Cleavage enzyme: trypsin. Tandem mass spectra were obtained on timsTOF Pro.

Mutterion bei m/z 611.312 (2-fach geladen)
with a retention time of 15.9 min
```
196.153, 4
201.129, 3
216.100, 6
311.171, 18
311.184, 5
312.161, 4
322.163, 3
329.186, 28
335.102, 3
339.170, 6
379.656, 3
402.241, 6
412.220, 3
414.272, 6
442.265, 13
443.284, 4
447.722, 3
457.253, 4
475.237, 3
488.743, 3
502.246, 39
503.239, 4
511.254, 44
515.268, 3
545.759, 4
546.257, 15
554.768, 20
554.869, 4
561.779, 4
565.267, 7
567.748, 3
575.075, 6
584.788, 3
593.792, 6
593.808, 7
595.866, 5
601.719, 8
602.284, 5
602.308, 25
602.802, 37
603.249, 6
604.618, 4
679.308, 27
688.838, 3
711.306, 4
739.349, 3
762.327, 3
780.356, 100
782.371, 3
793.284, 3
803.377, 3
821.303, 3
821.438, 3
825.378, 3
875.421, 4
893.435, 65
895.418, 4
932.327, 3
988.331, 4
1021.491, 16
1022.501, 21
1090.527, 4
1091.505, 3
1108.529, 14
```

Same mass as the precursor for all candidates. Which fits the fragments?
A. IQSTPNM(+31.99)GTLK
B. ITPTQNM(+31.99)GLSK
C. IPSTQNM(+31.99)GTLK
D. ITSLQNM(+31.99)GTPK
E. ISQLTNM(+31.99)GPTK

Option: E; peptide: ISQLTNM(+31.99)GPTK. Matched b and y ions by option: 4 for A, 2 for B, 2 for C, 5 for D and 11 for E.

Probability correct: 90%
Ions assigned: 402.241 is y4, 565.267 is y5 +M(+31.99), 679.308 is y6 +N, 780.356 is y7 +T, 893.435 is y8 +L, 1021.491 is y9 +Q, 511.254 is y9²⁺, 1108.529 is y10 +S, 554.768 is y10²⁺, 329.186 is b3 +ISQ, 442.265 is b4 +L, 875.421 is y8-H2O, 502.246 is y9-H2O²⁺, 1090.527 is y10-H2O, 1091.505 is y10-NH3, 545.759 is y10-H2O²⁺, 546.257 is y10-NH3²⁺, 311.171 is b3-H2O, 312.161 is b3-NH3, 414.272 is a4, 602.308 is p-H2O²⁺, 602.802 is p-NH3²⁺, 335.102 is int. NM(+31.99)G